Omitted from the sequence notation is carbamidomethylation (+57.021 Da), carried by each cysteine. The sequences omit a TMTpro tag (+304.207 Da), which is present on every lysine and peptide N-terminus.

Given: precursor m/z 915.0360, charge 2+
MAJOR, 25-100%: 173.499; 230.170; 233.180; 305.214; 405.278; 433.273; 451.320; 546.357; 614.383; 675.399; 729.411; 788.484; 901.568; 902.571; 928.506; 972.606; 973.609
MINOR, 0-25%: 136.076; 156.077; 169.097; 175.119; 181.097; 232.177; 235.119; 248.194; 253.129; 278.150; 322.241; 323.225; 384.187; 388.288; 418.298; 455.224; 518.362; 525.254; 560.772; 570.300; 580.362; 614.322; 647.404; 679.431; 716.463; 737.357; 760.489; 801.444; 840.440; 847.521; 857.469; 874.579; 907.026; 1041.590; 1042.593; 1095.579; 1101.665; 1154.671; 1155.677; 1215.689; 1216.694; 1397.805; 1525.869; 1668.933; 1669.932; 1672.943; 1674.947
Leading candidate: QLELLAQDYK
How sure: 0.99
Calculated monoisotopic mass: 1828.0591 Da | Error: -0.9 ppm | Explained intensity: 60% | Cleavages seen: 9 of 9 | Source protein: Mitofusin-2 (Mfn2, Q8R500) | Residues: 407-416 | Taxon: Rattus norvegicus | Order not shown by the fragments: none
Fragment matches: 136.08 [immonium Y] | 305.21 [tag ion] | 405.28 [a1] | 433.27 [b1] | 451.32 [y1] | 518.36 [a2] | 546.36 [b2] | 614.38 [y2] | 647.40 [a3] | 675.40 [b3] | 729.41 [y3] | 760.49 [a4] | 788.48 [b4] | 840.44 [y4-NH3] | 857.47 [y4] | 901.57 [b5] | 902.57 [b5 13C] | 928.51 [y5] | 972.61 [b6] | 973.61 [b6 13C] | 1041.59 [y6] | 1154.67 [y7] | 1215.69 [b8]

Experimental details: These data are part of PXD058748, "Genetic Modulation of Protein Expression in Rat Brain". Sample: Rattus norvegicus. Sample details: material: whole brain. Proteolytic enzyme: trypsin. Precursors were fragmented using HCD; instrument: Orbitrap Fusion.